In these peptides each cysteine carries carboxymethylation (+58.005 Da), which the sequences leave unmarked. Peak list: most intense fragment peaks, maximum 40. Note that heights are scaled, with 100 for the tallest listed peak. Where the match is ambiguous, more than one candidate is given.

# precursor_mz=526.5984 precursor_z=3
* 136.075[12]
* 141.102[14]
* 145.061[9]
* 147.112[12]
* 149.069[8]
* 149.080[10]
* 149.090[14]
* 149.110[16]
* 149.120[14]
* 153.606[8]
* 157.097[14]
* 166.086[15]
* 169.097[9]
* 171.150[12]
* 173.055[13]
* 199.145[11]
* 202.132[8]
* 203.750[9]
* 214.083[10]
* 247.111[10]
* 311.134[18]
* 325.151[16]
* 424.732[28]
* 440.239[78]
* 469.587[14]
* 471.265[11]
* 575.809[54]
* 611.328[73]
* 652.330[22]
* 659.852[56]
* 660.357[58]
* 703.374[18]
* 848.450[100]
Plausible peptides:
  GDSPASSKPVS[Formyl]INYK (prob. 85%)
Molecular formula: C68H108N18O25 | Theoretical neutral mass: 1576.7733 Da | Precursor error: +0.0 ppm | Bond coverage: 7 of 14 | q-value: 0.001 | Measured neutral mass: 1576.773 Da
What each peak is: 136.075 is imm. Y | 141.102 is PA-CO internal | 145.061 is a2 | 147.112 is y1 | 169.097 is PA internal | 173.055 is b2 | 424.732 is y7++ | 440.239 is y12+++ | 575.809 is y10++ | 611.328 is y11++ | 652.330 is y5 | 659.852 is y12++ | 660.357 is y12++ isotope | 703.374 is y13++ | 848.450 is y7

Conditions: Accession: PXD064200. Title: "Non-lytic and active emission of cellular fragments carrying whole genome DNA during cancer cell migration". Biological source: Mus musculus. EV proteins from 200 ml conditioned medium; 20 µg in-gel stacking, DTT reduction, alkylation, trypsin; C18 nanoLC 3 h gradient; Orbitrap Fusion DDA, MS1 120k, HCD 15k, top speed. Cleavage enzyme: trypsin. The mass spectrometer was Orbitrap Fusion.